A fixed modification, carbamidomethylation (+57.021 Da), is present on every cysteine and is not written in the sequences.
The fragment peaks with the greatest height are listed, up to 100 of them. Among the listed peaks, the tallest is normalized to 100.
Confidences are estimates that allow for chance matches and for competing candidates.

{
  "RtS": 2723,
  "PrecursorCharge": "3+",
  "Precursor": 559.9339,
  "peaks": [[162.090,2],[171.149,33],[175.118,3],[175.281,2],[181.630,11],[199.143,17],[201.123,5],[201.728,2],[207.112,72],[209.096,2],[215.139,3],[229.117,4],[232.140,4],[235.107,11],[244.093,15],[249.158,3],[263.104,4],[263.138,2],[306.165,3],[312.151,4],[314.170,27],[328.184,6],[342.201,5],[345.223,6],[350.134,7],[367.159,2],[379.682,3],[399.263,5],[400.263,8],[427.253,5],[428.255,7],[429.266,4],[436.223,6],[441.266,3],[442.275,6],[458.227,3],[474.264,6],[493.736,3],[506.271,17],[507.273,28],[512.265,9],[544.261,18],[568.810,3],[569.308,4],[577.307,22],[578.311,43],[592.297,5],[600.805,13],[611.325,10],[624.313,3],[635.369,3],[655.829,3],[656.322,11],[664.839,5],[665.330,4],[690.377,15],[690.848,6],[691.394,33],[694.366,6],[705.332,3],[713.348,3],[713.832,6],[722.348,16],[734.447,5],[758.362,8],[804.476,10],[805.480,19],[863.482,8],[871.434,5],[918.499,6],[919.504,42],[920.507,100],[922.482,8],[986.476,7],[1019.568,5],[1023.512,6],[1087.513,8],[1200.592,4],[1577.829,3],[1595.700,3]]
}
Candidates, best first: {"SFDQLTDIM(ox)HEIGR": "99%"}
Mods: oxidation on M9
Monoisotopic mass: 1676.7828 Da
Backbone bonds with an ion: 12 of 13
From protein: Long-chain-fatty-acid--CoA ligase 1 (FAA1, P30624)
Protein positions: 101-114
Taxon: Saccharomyces cerevisiae
Observed mass: 1676.780 Da
Termini: one end was not made by the enzyme
Residues the ladder does not order: S1-F2
Identified fragments:
- 207.112: a2
- 544.261: y9++
- 722.348: y12++
- 600.805: y10++
- 235.107: b2
- 656.322: y11-NH3++
- 611.325: y5
- 512.265: y9-CH4SO++
- 1087.513: y9
- 758.362: y6
- 986.476: y8
- 350.134: b3
- 713.832: y12-NH3++
- 474.264: y4
- 345.223: y3
- 436.223: y7++
- 1023.512: y9-CH4SO
- 664.839: y11++
- 592.297: y10-NH3++
- 871.434: y7
- 232.140: y2
- 1200.592: y10
- 493.736: y8++
- 655.829: y11-H2O++
- 175.118: y1
- 713.348: y12-H2O++
- 379.682: y6++
- 306.165: y5++

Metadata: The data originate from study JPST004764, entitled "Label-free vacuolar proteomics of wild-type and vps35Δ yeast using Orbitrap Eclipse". The material is from Saccharomyces cerevisiae. The digest was prepared with trypsin. The instrument in this experiment was Orbitrap Eclipse; ions were fragmented by HCD.